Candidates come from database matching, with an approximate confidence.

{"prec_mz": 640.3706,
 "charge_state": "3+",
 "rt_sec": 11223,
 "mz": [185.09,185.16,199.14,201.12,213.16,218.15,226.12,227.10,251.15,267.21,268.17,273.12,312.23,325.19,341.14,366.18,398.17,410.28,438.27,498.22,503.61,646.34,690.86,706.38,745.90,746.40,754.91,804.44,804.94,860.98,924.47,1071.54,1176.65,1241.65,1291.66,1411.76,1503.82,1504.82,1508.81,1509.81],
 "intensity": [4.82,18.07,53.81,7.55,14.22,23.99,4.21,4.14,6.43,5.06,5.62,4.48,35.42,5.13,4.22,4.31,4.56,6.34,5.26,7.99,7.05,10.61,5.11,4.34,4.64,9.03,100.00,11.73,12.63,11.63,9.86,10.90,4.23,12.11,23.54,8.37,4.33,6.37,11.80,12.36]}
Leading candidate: VVLVPGLGLFGLGLSAADAK plus a sodium ion in place of a proton (+21.982 Da), site not determined
Reliability: 0.40
Not ruled out: none found
Observed mass: 1918.090 Da
Ions assigned:
- 218.15: y2
- 924.47: y10
- 1071.54: y11
- 1241.65: y13
- 1411.76: y15
- 706.38: y15++
- 1508.81: y16
- 754.91: y16++
- 804.44: y17++
- 860.98: y18++
- 199.14: b2
- 312.23: b3
- 201.12: y2-NH3
- 745.90: y16-H2O++
- 185.16: internal VL-CO
- 213.16: internal VL
- 268.17: internal PGL
- 325.19: internal PGLG
- 438.27: internal PGLGL
- 804.94: y17++ M+1
- 1509.81: y16 M+1

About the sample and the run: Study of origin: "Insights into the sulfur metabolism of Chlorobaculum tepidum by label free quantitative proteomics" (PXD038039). Material from Chlorobaculum tepidum TLS was analysed. Sample details: material: whole cell lysate; time: 20 hours post incubation. Protein cleavage by trypsin. Frag. method: HCD.